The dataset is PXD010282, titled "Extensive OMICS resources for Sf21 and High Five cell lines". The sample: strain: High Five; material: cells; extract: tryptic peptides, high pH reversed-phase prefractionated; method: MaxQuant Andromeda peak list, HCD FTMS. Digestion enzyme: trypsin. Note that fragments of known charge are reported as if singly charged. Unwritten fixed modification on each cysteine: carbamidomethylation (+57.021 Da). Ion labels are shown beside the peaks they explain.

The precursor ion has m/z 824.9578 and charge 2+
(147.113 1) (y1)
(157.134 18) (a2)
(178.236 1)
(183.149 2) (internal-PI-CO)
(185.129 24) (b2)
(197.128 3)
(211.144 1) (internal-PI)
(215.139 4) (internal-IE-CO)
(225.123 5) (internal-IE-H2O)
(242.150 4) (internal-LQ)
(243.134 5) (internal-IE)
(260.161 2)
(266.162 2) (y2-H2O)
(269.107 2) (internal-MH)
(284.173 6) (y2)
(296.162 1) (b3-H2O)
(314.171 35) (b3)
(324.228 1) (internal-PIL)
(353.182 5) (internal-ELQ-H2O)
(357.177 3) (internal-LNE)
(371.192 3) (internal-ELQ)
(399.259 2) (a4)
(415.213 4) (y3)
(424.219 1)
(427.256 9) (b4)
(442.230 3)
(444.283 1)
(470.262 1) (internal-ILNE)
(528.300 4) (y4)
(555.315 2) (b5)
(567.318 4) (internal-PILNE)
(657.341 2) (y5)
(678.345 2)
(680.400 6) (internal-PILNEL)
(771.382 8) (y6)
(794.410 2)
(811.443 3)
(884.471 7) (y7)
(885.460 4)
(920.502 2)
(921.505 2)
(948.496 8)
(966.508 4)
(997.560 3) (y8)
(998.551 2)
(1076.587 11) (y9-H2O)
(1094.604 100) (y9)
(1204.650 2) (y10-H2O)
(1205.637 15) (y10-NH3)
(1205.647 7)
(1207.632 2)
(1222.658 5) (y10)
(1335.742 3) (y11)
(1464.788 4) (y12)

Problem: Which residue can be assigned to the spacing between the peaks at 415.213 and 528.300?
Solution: The gap equals 113.087 and corresponds to leucine or isoleucine (L/I), which has a residue mass of 113.084.

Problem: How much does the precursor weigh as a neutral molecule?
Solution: 1647.901 Da, calculated as (m/z − 1.00728) × 2.

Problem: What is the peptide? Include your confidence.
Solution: AIELQPILNELMHK [99%]